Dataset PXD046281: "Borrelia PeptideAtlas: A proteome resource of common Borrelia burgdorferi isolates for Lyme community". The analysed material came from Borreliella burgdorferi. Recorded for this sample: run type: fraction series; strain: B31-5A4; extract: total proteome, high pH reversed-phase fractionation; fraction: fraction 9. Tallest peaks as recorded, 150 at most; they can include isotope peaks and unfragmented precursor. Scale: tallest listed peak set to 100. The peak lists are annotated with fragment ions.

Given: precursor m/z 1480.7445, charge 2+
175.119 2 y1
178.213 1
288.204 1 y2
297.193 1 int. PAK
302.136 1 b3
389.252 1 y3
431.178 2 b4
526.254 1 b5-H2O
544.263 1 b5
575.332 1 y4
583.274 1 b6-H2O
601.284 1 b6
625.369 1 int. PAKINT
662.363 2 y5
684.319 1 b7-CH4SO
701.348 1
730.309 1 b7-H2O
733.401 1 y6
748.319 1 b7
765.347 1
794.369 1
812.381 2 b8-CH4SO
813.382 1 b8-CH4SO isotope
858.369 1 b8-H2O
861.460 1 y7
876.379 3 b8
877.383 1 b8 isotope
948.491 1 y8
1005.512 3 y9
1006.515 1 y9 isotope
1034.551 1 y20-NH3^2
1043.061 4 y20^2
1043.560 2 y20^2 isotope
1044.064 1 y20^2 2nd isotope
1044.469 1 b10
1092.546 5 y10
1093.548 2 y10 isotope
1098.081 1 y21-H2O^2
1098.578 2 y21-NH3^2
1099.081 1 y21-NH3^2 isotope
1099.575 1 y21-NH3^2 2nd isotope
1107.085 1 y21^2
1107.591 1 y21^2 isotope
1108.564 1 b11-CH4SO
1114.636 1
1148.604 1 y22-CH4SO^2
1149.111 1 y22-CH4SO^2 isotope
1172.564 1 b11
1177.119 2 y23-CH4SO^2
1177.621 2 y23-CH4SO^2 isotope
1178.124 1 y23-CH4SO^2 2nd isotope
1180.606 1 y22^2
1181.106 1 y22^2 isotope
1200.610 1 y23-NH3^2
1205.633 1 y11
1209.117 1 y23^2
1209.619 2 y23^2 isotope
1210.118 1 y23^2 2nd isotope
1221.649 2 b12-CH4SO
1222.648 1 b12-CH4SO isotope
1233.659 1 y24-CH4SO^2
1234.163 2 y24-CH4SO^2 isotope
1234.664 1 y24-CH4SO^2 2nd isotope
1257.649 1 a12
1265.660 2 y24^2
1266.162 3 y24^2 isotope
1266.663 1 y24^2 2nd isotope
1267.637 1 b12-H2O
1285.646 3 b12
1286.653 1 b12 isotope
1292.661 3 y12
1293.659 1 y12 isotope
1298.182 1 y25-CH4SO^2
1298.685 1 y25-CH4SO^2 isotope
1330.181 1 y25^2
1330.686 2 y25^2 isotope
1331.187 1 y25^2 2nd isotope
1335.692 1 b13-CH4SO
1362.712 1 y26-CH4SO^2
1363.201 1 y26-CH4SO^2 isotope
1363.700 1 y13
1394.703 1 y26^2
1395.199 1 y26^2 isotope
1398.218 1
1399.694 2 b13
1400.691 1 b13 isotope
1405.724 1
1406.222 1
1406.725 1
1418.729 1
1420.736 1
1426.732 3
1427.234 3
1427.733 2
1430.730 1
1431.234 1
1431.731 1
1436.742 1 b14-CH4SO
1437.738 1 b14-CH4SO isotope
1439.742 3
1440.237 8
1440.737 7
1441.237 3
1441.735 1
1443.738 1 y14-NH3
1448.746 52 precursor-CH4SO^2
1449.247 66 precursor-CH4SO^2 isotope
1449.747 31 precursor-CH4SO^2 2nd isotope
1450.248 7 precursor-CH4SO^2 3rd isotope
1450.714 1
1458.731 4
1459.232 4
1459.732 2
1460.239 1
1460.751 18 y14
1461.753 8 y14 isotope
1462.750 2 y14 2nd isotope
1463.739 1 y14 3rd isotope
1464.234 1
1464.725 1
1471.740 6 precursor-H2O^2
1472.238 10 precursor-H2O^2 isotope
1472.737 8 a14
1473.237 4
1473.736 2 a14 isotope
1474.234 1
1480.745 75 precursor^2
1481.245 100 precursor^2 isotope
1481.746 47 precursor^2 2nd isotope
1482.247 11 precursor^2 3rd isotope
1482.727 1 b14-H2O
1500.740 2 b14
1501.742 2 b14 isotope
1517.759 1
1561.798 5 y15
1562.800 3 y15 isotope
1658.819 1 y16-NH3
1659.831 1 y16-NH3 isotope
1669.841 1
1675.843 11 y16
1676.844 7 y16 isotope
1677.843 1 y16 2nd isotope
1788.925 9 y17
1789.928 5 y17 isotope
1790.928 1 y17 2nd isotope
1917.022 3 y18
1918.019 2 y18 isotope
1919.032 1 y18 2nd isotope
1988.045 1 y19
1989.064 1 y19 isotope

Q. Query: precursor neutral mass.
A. Taking the proton mass 1.00728 off the m/z and then multiplying by 2 gives 2959.474 Da.

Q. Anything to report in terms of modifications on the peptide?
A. Yes, namely oxidation on M7.

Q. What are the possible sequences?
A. TAEELGM(+15.99)QPAKINTPASLSGSQASWTLR (confidence 99%)

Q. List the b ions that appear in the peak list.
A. b3, b4, b5, b6, b7, b8, b10, b11, b12, b13 and b14.

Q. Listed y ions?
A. y1, y2, y3, y4, y5, y6, y7, y8, y9, y10, y11, y12, y13, y14, y15, y16, y17, y18, y19, y20, y21, y22, y23, y24, y25 and y26.

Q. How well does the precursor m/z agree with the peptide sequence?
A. Taking 1480.7427 as the calculated m/z, the error equals +1.2 ppm.

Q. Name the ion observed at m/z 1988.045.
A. m/z: 1988.045 | Ion: y19 | Description: the last 19 residues (AKINTPASLSGSQASWTLR), charge 1+